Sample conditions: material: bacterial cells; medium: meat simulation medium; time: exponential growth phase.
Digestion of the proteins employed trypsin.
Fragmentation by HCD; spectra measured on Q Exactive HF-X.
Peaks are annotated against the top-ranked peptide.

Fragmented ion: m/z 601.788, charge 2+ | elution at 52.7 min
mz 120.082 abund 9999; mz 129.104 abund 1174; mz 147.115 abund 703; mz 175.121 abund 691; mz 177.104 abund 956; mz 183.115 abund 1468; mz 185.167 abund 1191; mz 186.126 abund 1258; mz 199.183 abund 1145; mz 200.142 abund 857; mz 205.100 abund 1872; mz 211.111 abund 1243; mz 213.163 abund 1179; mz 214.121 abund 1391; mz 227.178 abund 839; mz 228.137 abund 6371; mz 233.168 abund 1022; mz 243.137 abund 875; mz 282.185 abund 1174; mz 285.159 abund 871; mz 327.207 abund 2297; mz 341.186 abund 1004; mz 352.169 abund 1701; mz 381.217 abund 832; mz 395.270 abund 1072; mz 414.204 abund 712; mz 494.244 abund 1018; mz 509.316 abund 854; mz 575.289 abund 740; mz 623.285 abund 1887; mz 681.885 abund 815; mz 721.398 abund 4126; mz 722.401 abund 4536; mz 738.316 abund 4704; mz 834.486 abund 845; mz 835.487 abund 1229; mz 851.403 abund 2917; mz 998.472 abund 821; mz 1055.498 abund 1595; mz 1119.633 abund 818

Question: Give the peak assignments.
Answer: {"y1": 175.121, "y4": 494.244, "y5": 623.285, "y6": 738.316, "y7": 851.403, "y8": 998.472, "y9": 1055.498, "b2": 205.100, "b3": 352.169, "a2": 177.104, "immonium F": 120.082}

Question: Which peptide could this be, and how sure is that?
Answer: FGFLDESTMR
ID confidence: 99%

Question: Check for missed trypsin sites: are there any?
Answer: None present.